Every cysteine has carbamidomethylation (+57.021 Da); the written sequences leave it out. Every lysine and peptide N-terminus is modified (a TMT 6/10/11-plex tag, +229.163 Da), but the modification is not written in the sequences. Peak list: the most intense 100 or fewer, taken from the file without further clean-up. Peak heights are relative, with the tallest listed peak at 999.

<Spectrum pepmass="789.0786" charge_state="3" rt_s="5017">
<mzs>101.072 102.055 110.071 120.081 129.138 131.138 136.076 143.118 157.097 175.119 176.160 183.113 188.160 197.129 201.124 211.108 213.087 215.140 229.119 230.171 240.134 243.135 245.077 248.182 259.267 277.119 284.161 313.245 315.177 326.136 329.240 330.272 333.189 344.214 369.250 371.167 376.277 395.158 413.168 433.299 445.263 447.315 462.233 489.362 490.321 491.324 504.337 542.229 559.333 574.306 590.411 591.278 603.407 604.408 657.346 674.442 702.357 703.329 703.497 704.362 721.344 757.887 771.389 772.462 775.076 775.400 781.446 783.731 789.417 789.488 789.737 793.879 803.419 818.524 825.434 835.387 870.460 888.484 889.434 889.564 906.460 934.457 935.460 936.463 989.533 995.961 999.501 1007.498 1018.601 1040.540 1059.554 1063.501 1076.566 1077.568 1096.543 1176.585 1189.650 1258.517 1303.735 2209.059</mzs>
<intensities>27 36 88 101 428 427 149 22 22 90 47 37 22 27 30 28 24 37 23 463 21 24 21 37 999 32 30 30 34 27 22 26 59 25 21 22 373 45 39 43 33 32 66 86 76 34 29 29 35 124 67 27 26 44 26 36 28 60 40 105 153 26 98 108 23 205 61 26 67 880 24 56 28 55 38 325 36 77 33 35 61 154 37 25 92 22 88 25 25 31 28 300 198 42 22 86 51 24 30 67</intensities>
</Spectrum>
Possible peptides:
#1 NTEM(ox)NVELISTIAIEEGTR (prob. 0.99)
Calculated mass: 2364.2045 Da | Explained intensity: 46% | Bonds covered: 17 of 18 | Species: Bacillus subtilis
Annotated peaks:
* 102.055 = imm(E)
* 129.138 = reporter ion
* 131.138 = reporter ion
* 175.119 = y1
* 230.171 = tag ion
* 315.177 = y3-H2O
* 333.189 = y3
* 344.214 = b1
* 445.263 = b2
* 462.233 = y4
* 574.306 = b3
* 591.278 = y5
* 657.346 = b4-CH4SO
* 703.329 = b4-H2O
* 704.362 = y6
* 721.344 = b4
* 771.389 = b5-CH4SO
* 775.400 = y7
* 835.387 = b5
* 870.460 = b6-CH4SO
* 888.484 = y8
* 906.460 = a6
* 934.457 = b6
* 935.460 = b6 13C
* 936.463 = b6 13C2
* 989.533 = y9
* 999.501 = b7-CH4SO
* 1063.501 = b7
* 1076.566 = y10
* 1077.568 = y10 13C
* 1176.585 = b8
* 1189.650 = y11

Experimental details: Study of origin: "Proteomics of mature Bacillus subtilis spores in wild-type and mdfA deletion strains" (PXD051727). Taxon: Bacillus subtilis PY79. Conditions of this sample: strain: PY79; material: mature spores; extract: high pH reversed-phase peptide fraction; fraction: 2. The peptides come from proteins digested with trypsin. For these measurements the instrument was Orbitrap Fusion.